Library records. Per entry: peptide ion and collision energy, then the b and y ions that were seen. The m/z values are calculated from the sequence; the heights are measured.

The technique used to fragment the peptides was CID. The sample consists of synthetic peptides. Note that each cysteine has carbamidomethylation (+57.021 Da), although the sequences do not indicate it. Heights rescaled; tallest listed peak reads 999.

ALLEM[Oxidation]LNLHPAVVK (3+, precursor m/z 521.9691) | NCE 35
185.128	80	b2
298.213	30	b3
439.266	30	y8++
495.808	30	y9++
513.340	30	y5
569.326	80	y10++
633.847	320	y11++
690.389	999	y12++
746.931	10	y13++

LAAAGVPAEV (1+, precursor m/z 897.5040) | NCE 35
384.224	30	b5
415.219	999	y4
483.293	589	b6
514.287	20	y5
571.309	50	y6
642.346	70	y7
651.382	100	b8
713.383	140	y8
780.425	460	b9
784.420	30	y9

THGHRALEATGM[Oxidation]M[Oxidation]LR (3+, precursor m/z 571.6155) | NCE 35
239.114	130	b2
296.135	29	b3
330.670	14	b6++
370.675	29	y6++
387.212	43	b7++
433.194	14	b4
435.238	14	y3
451.733	101	b8++
470.715	72	y8++
487.252	101	b9++
527.257	29	y9++
537.776	217	b10++
562.776	420	y10++
566.286	275	b11++
582.274	14	y4
639.295	72	y5
640.826	29	y11++
709.356	58	y12++
713.322	43	b13++
737.866	999	y13++
740.343	58	y6
769.864	43	b14++
811.380	58	y7
940.423	29	y8